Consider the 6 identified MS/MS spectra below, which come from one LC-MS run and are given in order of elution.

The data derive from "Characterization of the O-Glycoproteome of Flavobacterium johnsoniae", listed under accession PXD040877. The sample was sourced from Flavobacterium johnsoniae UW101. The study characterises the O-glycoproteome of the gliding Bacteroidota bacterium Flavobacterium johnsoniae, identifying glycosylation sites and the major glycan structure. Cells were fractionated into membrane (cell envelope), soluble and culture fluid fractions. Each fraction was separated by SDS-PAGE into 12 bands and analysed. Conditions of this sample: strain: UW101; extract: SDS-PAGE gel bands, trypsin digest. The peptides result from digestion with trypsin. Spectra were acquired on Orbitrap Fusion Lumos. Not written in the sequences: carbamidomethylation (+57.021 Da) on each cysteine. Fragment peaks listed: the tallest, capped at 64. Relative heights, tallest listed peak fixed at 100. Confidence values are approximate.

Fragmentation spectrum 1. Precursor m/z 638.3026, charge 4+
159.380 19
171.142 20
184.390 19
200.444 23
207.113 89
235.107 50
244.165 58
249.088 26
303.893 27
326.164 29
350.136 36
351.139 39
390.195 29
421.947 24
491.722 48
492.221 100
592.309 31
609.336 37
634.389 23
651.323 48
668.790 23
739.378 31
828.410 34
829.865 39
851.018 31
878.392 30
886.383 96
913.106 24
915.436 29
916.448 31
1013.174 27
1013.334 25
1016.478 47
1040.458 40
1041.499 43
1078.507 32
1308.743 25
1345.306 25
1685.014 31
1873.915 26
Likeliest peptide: GGVGKDHQIGTGHEM[Oxidation]QYFYGQPK, 90%
Interpreted peaks: y2+ 244.165, b7++ 326.164, b8++ 390.195, y5+ 592.309, b7+ 651.323, y6+ 739.378, y14++ 829.865

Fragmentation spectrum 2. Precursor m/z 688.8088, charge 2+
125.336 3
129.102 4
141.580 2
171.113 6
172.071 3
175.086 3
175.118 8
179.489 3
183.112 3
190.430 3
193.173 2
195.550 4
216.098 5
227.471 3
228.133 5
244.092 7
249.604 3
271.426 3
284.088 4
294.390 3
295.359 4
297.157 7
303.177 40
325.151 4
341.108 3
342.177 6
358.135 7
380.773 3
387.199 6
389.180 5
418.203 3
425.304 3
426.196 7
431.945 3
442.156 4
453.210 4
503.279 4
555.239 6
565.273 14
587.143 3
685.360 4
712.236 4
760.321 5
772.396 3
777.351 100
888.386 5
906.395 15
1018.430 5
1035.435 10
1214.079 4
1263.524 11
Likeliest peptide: LGGNEEPDFDQR, 99%
Interpreted peaks: b2+ 171.113, GN internal 172.071, y1+ 175.118, NE-CO internal 216.098, b3+ 228.133, NE internal 244.092, y2+ 303.177, b4-NH3+ 325.151, b4+ 342.177, GGNE internal 358.135, y6++ 389.180, y3+ 418.203, b5-H2O+ 453.210, y4+ 565.273, y6-NH3+ 760.321, y6+ 777.351, y7-H2O+ 888.386, y7+ 906.395, y8+ 1035.435, y11+ 1263.524

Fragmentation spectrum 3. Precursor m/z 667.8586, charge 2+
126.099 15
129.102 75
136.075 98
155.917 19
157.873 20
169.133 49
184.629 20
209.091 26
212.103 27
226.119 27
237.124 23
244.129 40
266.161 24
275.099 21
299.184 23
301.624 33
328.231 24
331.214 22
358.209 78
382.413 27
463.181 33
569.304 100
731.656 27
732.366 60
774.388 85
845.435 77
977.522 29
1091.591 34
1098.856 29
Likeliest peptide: KDFVLYPNPNK, 99%
Interpreted peaks: y1-H2O+ 129.102, Imm-Y 136.075, PN internal 212.103, b2-H2O+ 226.119, b2+ 244.129, y3+ 358.209, y5+ 569.304, y6+ 732.366, b8+ 977.522, y9+ 1091.591

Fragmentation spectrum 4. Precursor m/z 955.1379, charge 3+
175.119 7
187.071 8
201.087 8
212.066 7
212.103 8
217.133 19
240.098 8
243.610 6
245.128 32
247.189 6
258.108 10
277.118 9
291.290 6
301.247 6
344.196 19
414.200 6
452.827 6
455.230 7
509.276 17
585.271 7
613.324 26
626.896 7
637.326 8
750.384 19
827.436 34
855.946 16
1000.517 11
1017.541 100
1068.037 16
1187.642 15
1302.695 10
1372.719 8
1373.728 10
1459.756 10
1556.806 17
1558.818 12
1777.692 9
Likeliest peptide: EGAEPFVFFEGPPSANGLPGIHHVMAR, 90%
Interpreted peaks: y1+ 175.119, b2+ 187.071, AE internal 201.087, PF-CO internal 217.133, b3-H2O+ 240.098, PF internal 245.128, b3+ 258.108, FE internal 277.118, PFV internal 344.196, y9++ 509.276, y5+ 613.324, y6+ 750.384, y16++ 827.436, y17++ 855.946, y9-NH3+ 1000.517, y9+ 1017.541, y11+ 1187.642, y13+ 1372.719, y13+ iso1 1373.728, y14+ 1459.756, y15+ 1556.806

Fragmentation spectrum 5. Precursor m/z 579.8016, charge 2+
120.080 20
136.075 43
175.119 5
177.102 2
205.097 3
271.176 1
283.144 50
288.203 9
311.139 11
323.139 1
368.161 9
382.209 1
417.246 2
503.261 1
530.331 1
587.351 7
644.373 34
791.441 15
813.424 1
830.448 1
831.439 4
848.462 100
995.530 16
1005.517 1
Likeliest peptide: YFGFGGIELR, 99%
Interpreted peaks: Imm-F 120.080, Imm-Y 136.075, y1+ 175.119, FG-CO internal 177.102, FG internal 205.097, y2-NH3+ 271.176, a2+ 283.144, y2+ 288.203, b2+ 311.139, b3+ 368.161, y3+ 417.246, y4+ 530.331, y5+ 587.351, y6+ 644.373, y7+ 791.441, y8-H2O+ 830.448, y8-NH3+ 831.439, y8+ 848.462, y9+ 995.530

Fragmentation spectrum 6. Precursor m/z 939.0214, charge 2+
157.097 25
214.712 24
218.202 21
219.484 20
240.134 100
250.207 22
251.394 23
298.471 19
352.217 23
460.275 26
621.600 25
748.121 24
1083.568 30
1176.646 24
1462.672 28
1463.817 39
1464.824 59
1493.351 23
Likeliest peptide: GVEKPVLAAYFIEEAIK, 90%
Interpreted peaks: b2+ 157.097, y4+ 460.275, y9+ 1083.568, y13+ 1463.817, y13+ iso1 1464.824